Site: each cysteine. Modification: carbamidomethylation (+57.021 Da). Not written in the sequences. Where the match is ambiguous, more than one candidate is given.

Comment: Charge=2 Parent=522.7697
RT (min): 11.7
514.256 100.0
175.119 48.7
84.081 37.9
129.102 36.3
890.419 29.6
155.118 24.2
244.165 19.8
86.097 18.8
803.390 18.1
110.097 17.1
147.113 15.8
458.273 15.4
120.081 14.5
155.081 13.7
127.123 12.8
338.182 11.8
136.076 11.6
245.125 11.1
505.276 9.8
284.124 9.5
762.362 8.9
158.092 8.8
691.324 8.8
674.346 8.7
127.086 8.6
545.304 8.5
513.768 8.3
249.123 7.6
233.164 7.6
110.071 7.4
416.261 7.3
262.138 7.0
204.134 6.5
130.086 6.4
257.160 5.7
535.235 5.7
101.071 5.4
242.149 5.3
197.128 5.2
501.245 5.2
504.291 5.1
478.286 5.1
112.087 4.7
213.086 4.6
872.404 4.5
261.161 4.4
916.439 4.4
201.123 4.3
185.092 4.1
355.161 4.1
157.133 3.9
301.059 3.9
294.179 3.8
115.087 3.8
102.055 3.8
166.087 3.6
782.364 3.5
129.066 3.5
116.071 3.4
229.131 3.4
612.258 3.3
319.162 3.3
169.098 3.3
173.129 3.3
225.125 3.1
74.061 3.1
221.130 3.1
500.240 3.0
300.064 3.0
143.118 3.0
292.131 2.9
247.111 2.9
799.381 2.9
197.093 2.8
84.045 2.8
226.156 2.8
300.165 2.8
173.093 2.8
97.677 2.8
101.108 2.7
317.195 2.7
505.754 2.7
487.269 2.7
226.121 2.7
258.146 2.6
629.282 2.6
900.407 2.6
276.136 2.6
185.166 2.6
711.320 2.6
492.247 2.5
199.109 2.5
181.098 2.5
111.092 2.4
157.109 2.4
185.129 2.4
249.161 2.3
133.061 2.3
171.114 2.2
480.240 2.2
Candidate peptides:
- (+26)-KSEEEVAAR, probability 85%
Mods: an acetaldehyde adduct on the N-terminus | Calculated monoisotopic mass: 1043.5247 Da | Error: +0.1 ppm | Source protein: Lactotransferrin (LTF, P02788) | Location: 352-360 | Organism: Homo sapiens | Observed mass: 1043.525 Da | Stretches of unproven order: none
Explained peaks: y1 175.119; y3 317.195; y4 416.261; y5 545.304; y6 674.346; y7 803.390; y8 890.419; b1 155.118; b2 242.149; b5 629.282; b7 799.381; y1-H2O 157.109; y1-NH3 158.092; y2-NH3 229.131; y3-NH3 300.165; y8-H2O 872.404; b2-NH3 225.125; b6-NH3 711.320; a1 127.123; prec-H2O²⁺ 513.768; prec-NH3²⁺ 514.256; imm. E-H2O 84.045; imm. K-NH3 84.081; imm. K 101.108; imm. E 102.055; imm. R-NH3 112.087

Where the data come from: The biological source of the sample is Homo sapiens. Sample details: material: dental calculus (archaeological). Digestion protease: trypsin. Instrument and fragmentation method: Q Exactive Plus, HCD.